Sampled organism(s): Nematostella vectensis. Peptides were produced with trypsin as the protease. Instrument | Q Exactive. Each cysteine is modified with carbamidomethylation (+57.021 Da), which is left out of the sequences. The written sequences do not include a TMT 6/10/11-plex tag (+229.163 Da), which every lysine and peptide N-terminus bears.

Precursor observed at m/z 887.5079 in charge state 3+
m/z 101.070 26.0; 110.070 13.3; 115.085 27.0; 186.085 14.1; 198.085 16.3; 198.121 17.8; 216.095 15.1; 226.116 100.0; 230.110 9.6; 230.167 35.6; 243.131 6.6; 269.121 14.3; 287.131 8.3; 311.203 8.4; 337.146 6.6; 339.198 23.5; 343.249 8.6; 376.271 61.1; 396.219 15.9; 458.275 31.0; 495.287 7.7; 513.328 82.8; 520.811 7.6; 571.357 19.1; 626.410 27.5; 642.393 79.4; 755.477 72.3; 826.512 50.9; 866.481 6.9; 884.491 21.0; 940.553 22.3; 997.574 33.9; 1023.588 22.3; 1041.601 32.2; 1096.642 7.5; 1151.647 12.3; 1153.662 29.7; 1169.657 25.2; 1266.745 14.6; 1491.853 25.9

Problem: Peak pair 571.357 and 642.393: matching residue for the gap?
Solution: The two peaks differ by 71.036; this matches alanine (A), residue mass 71.037.

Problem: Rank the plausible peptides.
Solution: LDLAIANTQPQIGVLEELHK (confidence 0.90)

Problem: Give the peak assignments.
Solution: 101.070 -> imm(Q), 110.070 -> imm(H), 186.085 -> int. AN, 198.085 -> int. NT-H2O, 198.121 -> int. QP-CO, 216.095 -> int. NT, 226.116 -> int. QP, 230.110 -> int. TQ, 230.167 -> tag ion, 243.131 -> int. LE, 269.121 -> int. ANT-H2O, 287.131 -> int. ANT, 339.198 -> int. PQI, 343.249 -> b1, 376.271 -> y1, 396.219 -> int. PQIG, 458.275 -> b2, 495.287 -> int. PQIGV, 513.328 -> y2, 571.357 -> b3, 626.410 -> y3, 642.393 -> b4, 755.477 -> b5, 826.512 -> b6, 866.481 -> y5-H2O, 884.491 -> y5, 940.553 -> b7, 997.574 -> y6, 1023.588 -> b8-H2O, 1041.601 -> b8, 1096.642 -> y7, 1151.647 -> b9-H2O, 1153.662 -> y8, 1169.657 -> b9, 1266.745 -> y9, 1491.853 -> y11

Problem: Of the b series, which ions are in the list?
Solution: b1, b2, b3, b4, b5, b6, b7, b8 and b9.

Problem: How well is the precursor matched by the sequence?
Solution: We calculate m/z 887.5178, so the error is -11.1 ppm.

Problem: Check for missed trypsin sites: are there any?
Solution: There are none.